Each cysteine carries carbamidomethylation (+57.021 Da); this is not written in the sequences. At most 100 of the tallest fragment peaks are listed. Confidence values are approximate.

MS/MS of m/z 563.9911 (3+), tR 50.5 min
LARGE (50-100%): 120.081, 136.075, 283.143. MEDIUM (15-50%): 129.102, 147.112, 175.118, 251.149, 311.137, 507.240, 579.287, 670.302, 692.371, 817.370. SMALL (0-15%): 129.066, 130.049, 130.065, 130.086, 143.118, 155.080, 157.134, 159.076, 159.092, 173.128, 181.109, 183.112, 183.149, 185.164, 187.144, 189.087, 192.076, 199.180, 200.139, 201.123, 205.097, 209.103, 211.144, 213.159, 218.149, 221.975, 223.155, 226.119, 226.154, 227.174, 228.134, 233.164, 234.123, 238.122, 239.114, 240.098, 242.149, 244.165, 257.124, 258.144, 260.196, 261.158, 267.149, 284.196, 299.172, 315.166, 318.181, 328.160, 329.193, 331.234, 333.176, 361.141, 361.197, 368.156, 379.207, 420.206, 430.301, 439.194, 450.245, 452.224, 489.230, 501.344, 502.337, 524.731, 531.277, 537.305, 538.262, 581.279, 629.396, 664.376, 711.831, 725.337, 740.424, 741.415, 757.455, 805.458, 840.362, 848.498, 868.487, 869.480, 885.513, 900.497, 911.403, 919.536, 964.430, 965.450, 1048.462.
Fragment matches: 129.102 (y1-H2O), 579.287 (b5), 692.371 (b6), 147.112 (y1), 251.149 (b2), 223.155 (a2), 130.086 (y1-NH3), 218.149 (y2), 331.234 (y3), 361.197 (b3-H2O), 805.458 (b7), 664.376 (a6), 629.396 (y6), 450.245 (b4), 757.455 (y7), 868.487 (y8-NH3), 740.424 (y7-NH3), 430.301 (y4), 299.172 (internal QAV), 379.207 (b3), 885.513 (y8), 200.139 (y2-H2O), 284.196 (internal AVL), 328.160 (internal QQA), 201.123 (y2-NH3)
Best candidate: HIQAELLQQQAVLAK (0.99)
Modified residues: none
Chemical formula: C75H128N22O22
Monoisotopic mass: 1688.9574 Da
Mass error: -3.5 ppm
Bonds covered: 12 of 14
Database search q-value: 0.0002
Protein match: Sperm-associated antigen 5 (Spag5, Q7TME2)
Measured neutral mass: 1688.951 Da
Likely also present: YFFYSSGEK [z=2] - 311.137 (b2), 333.176 (y3), 420.206 (y4), 507.240 (y5), 670.302 (y6), 817.370 (y7)

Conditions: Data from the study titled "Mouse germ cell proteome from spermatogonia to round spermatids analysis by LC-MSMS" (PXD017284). The sample comes from Mus musculus. Conditions of this sample: material: male germ cells; fraction: fraction 4. The protein sample was treated with trypsin for digestion. Instrument: Q Exactive HF; fragmentation: HCD.